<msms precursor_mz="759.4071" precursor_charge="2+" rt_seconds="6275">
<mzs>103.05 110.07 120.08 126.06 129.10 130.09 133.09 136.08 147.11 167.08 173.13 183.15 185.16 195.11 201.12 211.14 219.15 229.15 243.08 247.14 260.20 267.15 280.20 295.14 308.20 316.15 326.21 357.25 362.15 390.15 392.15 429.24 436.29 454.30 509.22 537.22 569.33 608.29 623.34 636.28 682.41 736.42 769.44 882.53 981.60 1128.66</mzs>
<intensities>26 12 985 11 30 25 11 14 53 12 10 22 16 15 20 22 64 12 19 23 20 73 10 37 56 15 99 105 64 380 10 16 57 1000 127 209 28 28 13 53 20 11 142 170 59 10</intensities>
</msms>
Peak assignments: {"y1 +K": 147.11, "y2 +I": 260.20, "y3 +P": 357.25, "y4 +P": 454.30, "y5 +D": 569.33, "y6 +L": 682.41, "y7 +S": 769.44, "y8 +L": 882.53, "y9 +V": 981.60, "y10 +F": 1128.66, "b2 +[Gln->pyro-Glu]-QM": 243.08, "b3 +F": 390.15, "b4 +F": 537.22, "b5 +V": 636.28, "y1-H2O": 129.10, "y1-NH3": 130.09, "y4-H2O": 436.29, "a3": 362.15, "a4": 509.22, "a5": 608.29, "internal LS-CO": 173.13, "internal PI-CO": 183.15, "internal PP": 195.11, "internal LS": 201.12, "internal PI": 211.14, "internal FV-CO": 219.15, "internal FV": 247.14, "internal FF-CO": 267.15, "internal FF": 295.14, "internal PPI": 308.20, "internal SLD": 316.15, "internal LSLD": 429.24, "imm. F": 120.08}
Call: [Gln->pyro-Glu]-QMFFVLSLDPPIK
Confidence in the match: firm, 99%
Modified residues: cyclisation to pyroglutamate on the N-terminus
Calculated mass: 1516.8000 Da
Explained intensity: 94%
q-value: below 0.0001
Source protein: FACT complex subunit Ssrp1 (Ssrp, Q05344)

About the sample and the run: Taxonomy: Drosophila melanogaster. Proteolysis was carried out with trypsin. Run on Q Exactive, fragmented with HCD.